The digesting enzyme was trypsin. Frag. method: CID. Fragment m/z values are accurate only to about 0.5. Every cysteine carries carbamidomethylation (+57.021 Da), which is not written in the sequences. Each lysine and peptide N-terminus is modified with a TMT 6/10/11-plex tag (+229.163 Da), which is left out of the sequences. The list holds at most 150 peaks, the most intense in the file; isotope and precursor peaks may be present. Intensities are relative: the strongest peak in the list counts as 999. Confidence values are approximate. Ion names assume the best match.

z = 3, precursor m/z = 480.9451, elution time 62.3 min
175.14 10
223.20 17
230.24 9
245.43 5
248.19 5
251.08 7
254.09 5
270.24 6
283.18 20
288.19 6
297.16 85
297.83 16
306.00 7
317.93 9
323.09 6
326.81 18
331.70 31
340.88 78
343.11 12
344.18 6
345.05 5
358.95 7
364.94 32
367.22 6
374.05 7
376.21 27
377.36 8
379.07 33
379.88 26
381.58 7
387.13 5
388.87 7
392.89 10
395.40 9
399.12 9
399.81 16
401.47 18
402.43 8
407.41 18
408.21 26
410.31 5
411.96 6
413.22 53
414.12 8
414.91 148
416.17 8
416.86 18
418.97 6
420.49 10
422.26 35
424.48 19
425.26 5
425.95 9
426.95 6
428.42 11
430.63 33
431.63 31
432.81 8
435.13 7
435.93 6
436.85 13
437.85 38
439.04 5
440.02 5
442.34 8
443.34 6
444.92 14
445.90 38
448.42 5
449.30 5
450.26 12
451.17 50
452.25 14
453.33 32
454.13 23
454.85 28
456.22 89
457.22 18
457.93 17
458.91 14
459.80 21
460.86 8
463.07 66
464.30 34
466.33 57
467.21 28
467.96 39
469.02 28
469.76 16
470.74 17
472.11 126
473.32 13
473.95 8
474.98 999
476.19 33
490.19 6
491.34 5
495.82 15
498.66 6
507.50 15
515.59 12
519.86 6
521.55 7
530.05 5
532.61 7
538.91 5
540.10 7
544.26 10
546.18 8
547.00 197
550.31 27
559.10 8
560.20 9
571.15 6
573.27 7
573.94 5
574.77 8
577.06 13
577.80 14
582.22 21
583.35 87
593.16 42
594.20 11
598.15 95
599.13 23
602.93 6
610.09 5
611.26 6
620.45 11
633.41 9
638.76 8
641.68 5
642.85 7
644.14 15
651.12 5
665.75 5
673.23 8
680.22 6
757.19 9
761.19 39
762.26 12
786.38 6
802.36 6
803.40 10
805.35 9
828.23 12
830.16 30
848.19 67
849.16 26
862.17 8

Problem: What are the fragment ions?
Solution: 297.16 b3++, 422.26 b5++, 451.17 y3+, 452.25 y3+ iso1, 456.22 b2+, 457.22 b2+ iso1, 474.98 precursor-H2O+++, 593.16 b3+, 594.20 b3+ iso1, 598.15 y4+, 599.13 y4+ iso1, 761.19 y5+, 762.26 y5+ iso1, 848.19 y6+, 849.16 y6+ iso1

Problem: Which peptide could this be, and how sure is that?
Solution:
* LLHSYFYLR (confidence 0.95)

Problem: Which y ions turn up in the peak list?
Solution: y3, y4, y5 and y6.

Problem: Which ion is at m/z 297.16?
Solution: The peak at m/z 297.16 is b3++: the first 3 residues (LLH), charge 2+.